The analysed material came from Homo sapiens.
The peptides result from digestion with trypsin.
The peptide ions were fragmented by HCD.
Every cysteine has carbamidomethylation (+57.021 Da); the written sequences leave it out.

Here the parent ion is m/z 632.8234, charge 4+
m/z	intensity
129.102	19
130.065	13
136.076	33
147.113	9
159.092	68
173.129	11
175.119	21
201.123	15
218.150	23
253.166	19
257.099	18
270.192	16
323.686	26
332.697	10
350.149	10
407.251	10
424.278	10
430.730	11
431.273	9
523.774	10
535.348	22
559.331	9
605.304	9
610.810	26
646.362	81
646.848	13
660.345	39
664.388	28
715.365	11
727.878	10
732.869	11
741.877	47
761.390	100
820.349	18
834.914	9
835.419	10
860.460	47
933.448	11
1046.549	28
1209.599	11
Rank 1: LRHKEPGSGSGGGVYWVDSQQKR, almost certain
PTMs: none
Calculated monoisotopic mass: 2527.2680 Da
Taxon: Homo sapiens
Measured neutral mass: 2527.264 Da
Order not fixed by the main ion series: L1-R2, P6-G13, Q21-K22
Peaks accounted for:
129.102	19	none
130.065	13	none
136.076	33	immonium Y
147.113	9	none
159.092	68	immonium W
173.129	11	none
175.119	21	y1
201.123	15	none
218.150	23	none
253.166	19	b2-NH3
257.099	18	none
270.192	16	b2
323.686	26	y5^2
332.697	10	b5^2
350.149	10	int. YW
407.251	10	b3
424.278	10	none
430.730	11	y7^2
431.273	9	y3
523.774	10	y8^2
535.348	22	b4
559.331	9	y4
605.304	9	y9^2
610.810	26	b13^2
646.362	81	y5
646.848	13	none
660.345	39	b14^2
664.388	28	b5
715.365	11	none
727.878	10	none
732.869	11	b15-H2O^2
741.877	47	b15^2
761.390	100	y6
820.349	18	none
834.914	9	b16^2
835.419	10	b16^2 isotope
860.460	47	y7
933.448	11	b18-NH3^2
1046.549	28	none
1209.599	11	y9